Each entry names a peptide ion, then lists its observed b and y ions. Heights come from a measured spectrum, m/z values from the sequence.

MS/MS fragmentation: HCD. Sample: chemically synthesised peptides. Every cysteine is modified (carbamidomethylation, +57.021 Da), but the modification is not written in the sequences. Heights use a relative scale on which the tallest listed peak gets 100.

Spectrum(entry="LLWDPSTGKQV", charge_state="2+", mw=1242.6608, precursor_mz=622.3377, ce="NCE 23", m_z=[118.09, 227.18, 246.14, 358.70, 374.24, 413.25, 416.21, 431.26, 499.77, 509.25, 528.28, 532.31, 563.80, 565.80, 619.34, 625.33, 712.37, 716.39, 813.41, 831.42, 870.44, 998.53, 1017.50, 1126.59, 1130.58], RelativeIntensity=[2, 52, 7, 11, 2, 12, 1, 6, 1, 48, 36, 6, 17, 10, 4, 1, 3, 100, 4, 36, 2, 11, 67, 4, 5], assignment=["y1", "b2", "y2", "y7 2+", "y3", "b3", "y8 2+", "y4", "b9 2+", "y9 2+", "b4", "y5", "b10 2+", "y10 2+", "y6", "b5", "b6", "y7", "b7", "y8", "b8", "b9", "y9", "b10", "y10"])

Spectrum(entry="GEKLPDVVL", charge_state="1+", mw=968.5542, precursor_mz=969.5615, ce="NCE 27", m_z=[315.17, 330.24, 428.25, 525.30, 542.32, 640.33, 655.40, 739.40, 783.50, 838.47], RelativeIntensity=[14, 2, 69, 4, 100, 13, 18, 56, 12, 63], assignment=["b3", "y3", "b4", "b5", "y5", "b6", "y6", "b7", "y7", "b8"])

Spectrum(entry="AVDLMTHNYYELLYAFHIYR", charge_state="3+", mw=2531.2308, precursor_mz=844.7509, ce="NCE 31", m_z=[171.11, 175.12, 286.14, 294.67, 338.18, 368.20, 399.22, 403.72, 451.27, 485.25, 523.24, 530.26, 541.79, 588.33, 598.33, 604.77, 631.31, 662.86, 669.30, 725.84, 735.39, 744.39, 768.37, 782.38, 806.43, 882.41, 882.94, 951.47, 969.49, 1001.99, 1045.48, 1067.51, 1082.58, 1181.57, 1195.66, 1208.54, 1324.70, 1337.58, 1450.67, 1487.77, 1563.75, 1650.83], RelativeIntensity=[17, 11, 35, 16, 16, 10, 12, 11, 19, 24, 5, 3, 8, 39, 2, 4, 3, 1, 17, 6, 47, 2, 5, 2, 69, 11, 2, 5, 100, 4, 23, 4, 33, 5, 12, 10, 9, 29, 13, 4, 3, 1], assignment=["b2", "y1", "b3", "y4 2+", "y2", "y5 2+", "b4", "y6 2+", "y3", "y7 2+", "b9 2+", "b5", "y8 2+", "y4", "y9 2+", "b10 2+", "b6", "y10 2+", "b11 2+", "b12 2+", "y5", "y11 2+", "b7", "b13 2+", "y6", "b8", "y13 2+", "y14 2+", "y7", "y15 2+", "b9", "y16 2+", "y8", "y18 2+", "y9", "b10", "y10", "b11", "b12", "y11", "b13", "y12"])

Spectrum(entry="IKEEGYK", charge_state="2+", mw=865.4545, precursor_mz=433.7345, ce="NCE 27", m_z=[147.11, 242.19, 310.18, 367.20, 371.23, 377.19, 496.24, 625.28, 753.38], RelativeIntensity=[20, 11, 4, 11, 4, 50, 11, 100, 74], assignment=["y1", "b2", "y2", "y3", "b3", "y6 2+", "y4", "y5", "y6"])

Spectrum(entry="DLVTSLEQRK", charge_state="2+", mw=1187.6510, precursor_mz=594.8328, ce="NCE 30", m_z=[147.11, 229.12, 328.19, 380.72, 429.23, 431.24, 480.78, 537.32, 560.32, 673.40, 760.43, 861.48, 960.55], RelativeIntensity=[52, 87, 29, 8, 9, 34, 40, 9, 21, 17, 52, 100, 23], assignment=["y1", "b2", "b3", "y6 2+", "b4", "y7 2+", "y8 2+", "y9 2+", "y4", "y5", "y6", "y7", "y8"])

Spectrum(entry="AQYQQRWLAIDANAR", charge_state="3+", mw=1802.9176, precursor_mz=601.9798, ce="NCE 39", m_z=[175.12, 200.10, 246.16, 360.20, 431.24, 546.26, 593.33, 657.36, 659.35, 721.39, 730.38, 775.38, 802.92, 843.47, 961.46, 1029.55], RelativeIntensity=[44, 47, 3, 3, 100, 53, 9, 14, 32, 22, 63, 16, 64, 23, 5, 20], assignment=["y1", "b2", "y2", "y3", "y4", "y5", "y10 2+", "y11 2+", "y6", "y12 2+", "y7", "b6", "y13 2+", "y8", "b7", "y9"])

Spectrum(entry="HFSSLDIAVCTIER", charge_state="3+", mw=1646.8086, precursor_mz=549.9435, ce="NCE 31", m_z=[175.12, 285.13, 304.16, 339.67, 389.20, 400.70, 417.25, 436.22, 518.29, 572.28, 678.32, 687.31, 777.39, 800.39, 848.43, 871.43, 970.50], RelativeIntensity=[26, 10, 4, 12, 3, 6, 15, 6, 36, 5, 100, 100, 58, 34, 26, 42, 5], assignment=["y1", "b2", "y2", "y5 2+", "y6 2+", "b7 2+", "y3", "b8 2+", "y4", "b5", "y5", "b6", "y6", "b7", "y7", "b8", "b9"])

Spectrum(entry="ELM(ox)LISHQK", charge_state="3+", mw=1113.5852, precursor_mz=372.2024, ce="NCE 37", m_z=[147.11, 206.62, 243.13, 250.13, 275.17, 306.68, 390.17, 412.23, 499.26, 612.35, 725.43], RelativeIntensity=[55, 9, 2, 14, 48, 8, 4, 43, 100, 37, 8], assignment=["y1", "y3 2+", "b2", "y4 2+", "y2", "y5 2+", "b3", "y3", "y4", "y5", "y6"])

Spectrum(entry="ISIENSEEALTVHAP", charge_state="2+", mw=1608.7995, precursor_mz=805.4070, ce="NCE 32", m_z=[116.07, 187.11, 201.12, 324.17, 423.24, 443.25, 524.28, 637.37, 708.40, 712.36, 837.45, 966.49, 973.45, 1053.52, 1167.56, 1296.61], RelativeIntensity=[4, 24, 100, 98, 23, 10, 61, 25, 25, 10, 26, 26, 7, 51, 63, 42], assignment=["y1", "y2", "b2", "y3", "y4", "b4", "y5", "y6", "y7", "b13 2+", "y8", "y9", "b9", "y10", "y11", "y12"])

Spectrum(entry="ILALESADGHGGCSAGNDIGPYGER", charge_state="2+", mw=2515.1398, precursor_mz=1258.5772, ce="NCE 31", m_z=[175.12, 227.18, 298.21, 304.16, 361.18, 411.30, 540.34, 621.30, 627.37, 678.32, 698.41, 791.40, 813.44, 823.85, 852.36, 870.46, 906.43, 909.88, 945.40, 988.91, 1007.52, 1020.47, 1053.43, 1064.54, 1077.50, 1078.49, 1109.97, 1121.56, 1145.49, 1148.53, 1202.04, 1235.57, 1281.59, 1368.62, 1395.60, 1439.66, 1452.62, 1509.64, 1610.72, 1646.70, 1703.72, 1725.75, 1818.75, 1838.83], RelativeIntensity=[34, 34, 59, 8, 23, 10, 8, 31, 6, 77, 5, 100, 16, 15, 30, 7, 16, 8, 12, 31, 40, 9, 8, 14, 30, 11, 13, 12, 24, 17, 8, 21, 9, 7, 11, 6, 22, 68, 4, 15, 27, 17, 9, 6], assignment=["y1", "b2", "b3", "y2", "y3", "b4", "b5", "y5", "b6", "y6", "b7", "y7", "b8", "y16 2+", "y17 2+", "b9", "y8", "y18 2+", "y19 2+", "y20 2+", "b10", "y9", "y21 2+", "b11", "y10", "b22 2+", "y22 2+", "b12", "y23 2+", "y11", "y24 2+", "y12", "b13", "b14", "y13", "b15", "y14", "y15", "b17", "y16", "y17", "b18", "y18", "b19"])

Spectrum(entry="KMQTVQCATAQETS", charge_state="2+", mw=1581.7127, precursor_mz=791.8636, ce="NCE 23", m_z=[106.05, 207.10, 260.14, 336.14, 388.20, 464.20, 474.23, 489.25, 524.75, 535.24, 560.27, 588.32, 624.30, 636.28, 688.82, 707.32, 716.38, 739.34, 867.35, 876.41, 947.44, 995.41, 1048.49, 1094.48, 1119.53, 1195.53, 1247.59, 1323.58, 1376.63], RelativeIntensity=[8, 56, 6, 29, 17, 34, 2, 10, 13, 16, 9, 84, 36, 14, 98, 8, 45, 54, 19, 26, 53, 32, 75, 4, 100, 2, 68, 1, 48], assignment=["y1", "y2", "b2", "y3", "b3", "y4", "b8 2+", "b4", "b9 2+", "y5", "b10 2+", "b5", "b11 2+", "y6", "b12 2+", "y7", "b6", "b13 2+", "y8", "b7", "b8", "y9", "b9", "y10", "b10", "y11", "b11", "y12", "b12"])

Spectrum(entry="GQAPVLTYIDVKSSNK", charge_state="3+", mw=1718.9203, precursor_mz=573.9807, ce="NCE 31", m_z=[131.08, 147.11, 186.09, 257.12, 261.16, 331.70, 435.22, 527.28, 563.31, 577.81, 634.35, 662.38, 683.88, 732.41, 767.93, 777.41, 890.49, 1053.56, 1154.61, 1267.69], RelativeIntensity=[3, 33, 100, 31, 7, 11, 13, 7, 14, 24, 40, 11, 13, 70, 42, 20, 22, 19, 23, 15], assignment=["y2 2+", "y1", "b2", "b3", "y2", "y6 2+", "y4", "y9 2+", "y5", "y10 2+", "y11 2+", "y6", "y12 2+", "y13 2+", "y14 2+", "y7", "y8", "y9", "y10", "y11"])

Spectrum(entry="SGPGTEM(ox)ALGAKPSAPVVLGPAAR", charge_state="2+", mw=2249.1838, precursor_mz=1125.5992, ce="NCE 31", m_z=[175.12, 242.11, 246.16, 299.14, 317.19, 400.18, 414.25, 471.27, 529.23, 584.35, 631.88, 676.26, 683.42, 695.91, 747.30, 752.45, 782.49, 787.97, 860.38, 861.49, 879.54, 917.40, 926.01, 950.58, 976.54, 988.44, 1037.61, 1053.57, 1082.08, 1134.66, 1262.76, 1333.80, 1371.66, 1390.82, 1503.90, 1567.78, 1574.94, 1666.85, 1721.97, 1779.93], RelativeIntensity=[8, 1, 2, 1, 1, 2, 6, 18, 4, 11, 1, 4, 6, 1, 8, 1, 1, 2, 8, 3, 19, 3, 2, 4, 2, 7, 3, 11, 1, 100, 21, 9, 2, 31, 10, 1, 5, 1, 1, 1], assignment=["y1", "b3", "y2", "b4", "y3", "b5", "y4", "y5", "b6", "y6", "y13 2+", "b7", "y7", "y15 2+", "b8", "y16 2+", "y8", "y17 2+", "b9", "y18 2+", "y9", "b10", "y19 2+", "y10", "y20 2+", "b11", "y11", "y22 2+", "y23 2+", "y12", "y13", "y14", "b15", "y15", "y16", "b17", "y17", "b18", "y18", "b19"])

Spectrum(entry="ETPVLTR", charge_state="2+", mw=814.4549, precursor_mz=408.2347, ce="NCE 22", m_z=[175.12, 231.10, 276.17, 293.19, 343.71, 389.25, 427.22, 488.32, 585.37, 686.42], RelativeIntensity=[1, 6, 8, 100, 1, 19, 1, 5, 35, 1], assignment=["y1", "b2", "y2", "y5 2+", "y6 2+", "y3", "b4", "y4", "y5", "y6"])